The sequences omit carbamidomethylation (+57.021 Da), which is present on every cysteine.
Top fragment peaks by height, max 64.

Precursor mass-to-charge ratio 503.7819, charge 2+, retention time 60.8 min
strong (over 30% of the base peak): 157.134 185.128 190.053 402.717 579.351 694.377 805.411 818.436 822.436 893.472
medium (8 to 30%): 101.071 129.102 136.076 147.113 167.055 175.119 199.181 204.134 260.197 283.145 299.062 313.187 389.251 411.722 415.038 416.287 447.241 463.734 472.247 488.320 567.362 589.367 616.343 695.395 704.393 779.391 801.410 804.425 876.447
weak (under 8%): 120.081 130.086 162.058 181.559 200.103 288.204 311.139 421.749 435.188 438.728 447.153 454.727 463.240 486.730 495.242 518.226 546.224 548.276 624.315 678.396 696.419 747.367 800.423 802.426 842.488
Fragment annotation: 147.113 (y1), 260.197 (y2), 416.287 (y4), 579.351 (y5), 694.377 (y6), 822.436 (y7), 411.722 (y7 2+), 893.472 (y8), 447.241 (y8 2+), 185.128 (b2), 313.187 (b3), 747.367 (b7), 129.102 (y1-H2O), 130.086 (y1-NH3), 804.425 (y7-H2O), 805.411 (y7-NH3), 402.717 (y7-H2O 2+), 876.447 (y8-NH3), 438.728 (y8-NH3 2+), 157.134 (a2), 200.103 (int(AQ)), 435.188 (int(DYGV)), 101.071 (immonium Q), 136.076 (immonium Y)
ID: IAQDYGVLK 99%
Modified residues: none
Theoretical neutral mass: 1005.5495 Da
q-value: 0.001
Species: Mus musculus
Precursor neutral mass: 1005.549 Da
Termini: one end was not made by the enzyme
Order not fixed by the main ion series: G6-V7

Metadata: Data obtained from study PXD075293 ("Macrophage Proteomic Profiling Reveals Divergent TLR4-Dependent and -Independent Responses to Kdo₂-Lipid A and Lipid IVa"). This sample is of Mus musculus origin. Sample details: strain: immortalized bone-marrow-derived macrophages (iBMDM); material: cells; genotype: wild type; treatment: Pam3CSK4 priming then transfected Kdo2-lipid A (double stimulation); time: 6 h priming then 24 h transfection. The proteins were cleaved with trypsin. Spectra were recorded on LTQ Orbitrap Elite using HCD fragmentation.